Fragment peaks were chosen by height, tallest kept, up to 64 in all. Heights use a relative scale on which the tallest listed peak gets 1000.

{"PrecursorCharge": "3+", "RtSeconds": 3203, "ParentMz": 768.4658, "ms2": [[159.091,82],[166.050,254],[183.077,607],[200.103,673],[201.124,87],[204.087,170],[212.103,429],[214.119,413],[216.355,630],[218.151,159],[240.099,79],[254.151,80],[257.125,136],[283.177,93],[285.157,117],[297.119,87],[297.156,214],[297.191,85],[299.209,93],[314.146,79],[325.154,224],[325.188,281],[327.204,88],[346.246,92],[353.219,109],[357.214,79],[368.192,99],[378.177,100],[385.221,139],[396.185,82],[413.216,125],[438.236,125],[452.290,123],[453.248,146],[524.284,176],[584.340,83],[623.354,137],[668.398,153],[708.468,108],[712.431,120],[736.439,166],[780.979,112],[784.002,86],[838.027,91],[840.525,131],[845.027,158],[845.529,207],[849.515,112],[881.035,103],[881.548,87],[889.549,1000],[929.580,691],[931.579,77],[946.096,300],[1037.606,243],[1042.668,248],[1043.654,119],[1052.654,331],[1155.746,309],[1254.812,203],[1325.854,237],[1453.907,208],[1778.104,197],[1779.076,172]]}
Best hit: AQGGVLPNIQAVLLPKKTEKKA
Estimated confidence: 99%
Modified residues: none
Formula: C104H183N29O29
Error: +0.8 ppm
Share of listed intensity explained: 64%
Cleavages seen: 15 of 21
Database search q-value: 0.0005
From protein: Histone H2A (HERILL_LOCUS13996, A0A7R8YZI2)
Species: Hermetia illucens
Neutral mass: 2302.376 Da
Labelled peaks: 183.077 b2-NH3 | 200.103 b2 | 201.124 y2-NH3 | 212.103 int. PN | 214.119 int. GGV | 218.151 y2 | 240.099 b3-NH3 | 257.125 b3 | 297.119 b4-NH3 | 314.146 b4 | 325.188 int. LPN | 327.204 int. GGVL | 346.246 y3 | 385.221 a5 | 396.185 b5-NH3 | 413.216 b5 | 453.248 int. PNIQ | 524.284 int. PNIQA | 584.340 int. PKKTE | 623.354 b7 | 784.002 y14 2+ | 881.035 y16-NH3 2+ | 889.549 y16 2+ | 929.580 y8 | 946.096 y17 2+ | 1042.668 y9 | 1043.654 y20-H2O 2+ | 1052.654 y20 2+ | 1155.746 y10 | 1254.812 y11 | 1325.854 y12 | 1453.907 y13 | 1778.104 y16

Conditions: The sample analysed here came from Hermetia illucens. Recorded for this sample: material: whole larvae; time: fifth-instar larvae, 24 h after challenge; treatment: untreated control; extract: 8 M urea lysate, ultrafiltration filtrate (peptides). The peptides went into the measurement without being digested by a protease. Recorded with HCD fragmentation (instrument: Q Exactive HF-X).